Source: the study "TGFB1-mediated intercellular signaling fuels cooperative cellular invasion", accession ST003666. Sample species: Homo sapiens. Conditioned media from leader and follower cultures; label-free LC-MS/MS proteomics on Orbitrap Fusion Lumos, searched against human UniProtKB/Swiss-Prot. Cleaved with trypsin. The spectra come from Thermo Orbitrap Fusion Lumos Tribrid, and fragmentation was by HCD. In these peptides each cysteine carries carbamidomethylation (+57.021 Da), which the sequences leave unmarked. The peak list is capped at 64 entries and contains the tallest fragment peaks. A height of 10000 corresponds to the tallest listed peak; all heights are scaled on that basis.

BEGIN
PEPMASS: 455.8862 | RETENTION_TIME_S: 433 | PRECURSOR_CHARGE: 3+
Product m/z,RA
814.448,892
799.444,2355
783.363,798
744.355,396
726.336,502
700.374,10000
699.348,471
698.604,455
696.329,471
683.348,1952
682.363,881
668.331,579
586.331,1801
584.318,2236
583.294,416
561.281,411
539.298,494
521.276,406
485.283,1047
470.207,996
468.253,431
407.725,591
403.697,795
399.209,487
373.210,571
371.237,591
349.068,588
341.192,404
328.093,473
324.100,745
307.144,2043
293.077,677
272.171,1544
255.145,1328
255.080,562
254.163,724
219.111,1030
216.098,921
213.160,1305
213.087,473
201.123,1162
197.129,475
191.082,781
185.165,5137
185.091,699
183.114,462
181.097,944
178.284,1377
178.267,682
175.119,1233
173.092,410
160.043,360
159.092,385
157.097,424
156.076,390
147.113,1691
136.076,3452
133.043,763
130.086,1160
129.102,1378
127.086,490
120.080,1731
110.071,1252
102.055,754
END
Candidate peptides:
#1 SPRPTEDLYCK, 0.99
Intensity explained: 23%; Cleavages seen: 8 of 10; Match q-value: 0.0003; Organism: Homo sapiens; Precursor neutral mass: 1364.637 Da; Specificity: one end was not made by the enzyme; Residues the ladder does not order: S1-P2, P4-T5
Ions assigned:
102.055,E immonium
129.102,y1-H2O
130.086,y1-NH3
133.043,C(cam) immonium
136.076,Y immonium
147.113,y1
157.097,a2
185.091,b2
307.144,y2
341.192,b3
470.207,y3
521.276,b5-H2O
539.298,b5
583.294,y4
668.331,b6
783.363,b7